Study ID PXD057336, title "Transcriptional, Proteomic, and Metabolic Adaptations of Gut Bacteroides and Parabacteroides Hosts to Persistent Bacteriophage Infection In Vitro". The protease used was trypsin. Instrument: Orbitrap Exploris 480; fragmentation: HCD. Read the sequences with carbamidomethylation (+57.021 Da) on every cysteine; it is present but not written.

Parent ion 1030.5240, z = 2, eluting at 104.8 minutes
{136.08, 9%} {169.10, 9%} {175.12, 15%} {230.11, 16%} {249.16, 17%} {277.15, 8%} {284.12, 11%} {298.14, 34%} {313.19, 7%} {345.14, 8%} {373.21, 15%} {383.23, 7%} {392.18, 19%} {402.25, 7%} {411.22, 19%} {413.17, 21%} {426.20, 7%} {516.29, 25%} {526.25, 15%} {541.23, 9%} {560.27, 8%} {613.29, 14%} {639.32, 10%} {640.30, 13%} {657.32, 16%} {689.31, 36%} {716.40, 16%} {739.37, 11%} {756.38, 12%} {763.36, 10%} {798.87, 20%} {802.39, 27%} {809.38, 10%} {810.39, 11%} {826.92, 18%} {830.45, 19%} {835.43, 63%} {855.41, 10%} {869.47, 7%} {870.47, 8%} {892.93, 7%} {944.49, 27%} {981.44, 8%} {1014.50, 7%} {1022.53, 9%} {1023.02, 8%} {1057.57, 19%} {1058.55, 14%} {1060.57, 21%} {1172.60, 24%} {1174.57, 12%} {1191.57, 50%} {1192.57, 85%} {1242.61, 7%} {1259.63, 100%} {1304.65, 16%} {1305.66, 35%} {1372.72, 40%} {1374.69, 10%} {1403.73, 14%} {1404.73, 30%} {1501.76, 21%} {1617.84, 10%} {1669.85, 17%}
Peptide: AGDTVNVVLPLGN[Deamidated]GFTMPEK (85%)
PTMs: deamidation on N13 | Theoretical neutral mass: 2059.0296 Da | Mass error: +1.9 ppm | Intensity explained: 19% | Bond coverage: 7 of 19 | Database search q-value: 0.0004
Peak annotations:
{136.08, 9%}(n/a) {169.10, 9%}(n/a) {175.12, 15%}(n/a) {230.11, 16%}(n/a) {249.16, 17%}(n/a) {277.15, 8%}(n/a) {284.12, 11%}(n/a) {298.14, 34%}(n/a) {313.19, 7%}(n/a) {345.14, 8%}(b4) {373.21, 15%}(y3) {383.23, 7%}(n/a) {392.18, 19%}(n/a) {402.25, 7%}(n/a) {411.22, 19%}(n/a) {413.17, 21%}(n/a) {426.20, 7%}(b5-H2O) {516.29, 25%}(n/a) {526.25, 15%}(n/a) {541.23, 9%}(b6-NH3) {560.27, 8%}(n/a) {613.29, 14%}(n/a) {639.32, 10%}(b7-H2O) {640.30, 13%}(b7-NH3) {657.32, 16%}(b7) {689.31, 36%}(n/a) {716.40, 16%}(n/a) {739.37, 11%}(b8-NH3) {756.38, 12%}(b8) {763.36, 10%}(n/a) {798.87, 20%}(n/a) {802.39, 27%}(n/a) {809.38, 10%}(y7) {810.39, 11%}(n/a) {826.92, 18%}(n/a) {830.45, 19%}(n/a) {835.43, 63%}(n/a) {855.41, 10%}(n/a) {869.47, 7%}(b9) {870.47, 8%}(b9 isotope) {892.93, 7%}(n/a) {944.49, 27%}(n/a) {981.44, 8%}(y9) {1014.50, 7%}(n/a) {1022.53, 9%}(n/a) {1023.02, 8%}(n/a) {1057.57, 19%}(n/a) {1058.55, 14%}(n/a) {1060.57, 21%}(n/a) {1172.60, 24%}(n/a) {1174.57, 12%}(n/a) {1191.57, 50%}(y11) {1192.57, 85%}(n/a) {1242.61, 7%}(n/a) {1259.63, 100%}(n/a) {1304.65, 16%}(y12) {1305.66, 35%}(n/a) {1372.72, 40%}(n/a) {1374.69, 10%}(n/a) {1403.73, 14%}(y13) {1404.73, 30%}(n/a) {1501.76, 21%}(n/a) {1617.84, 10%}(n/a) {1669.85, 17%}(b17-H2O)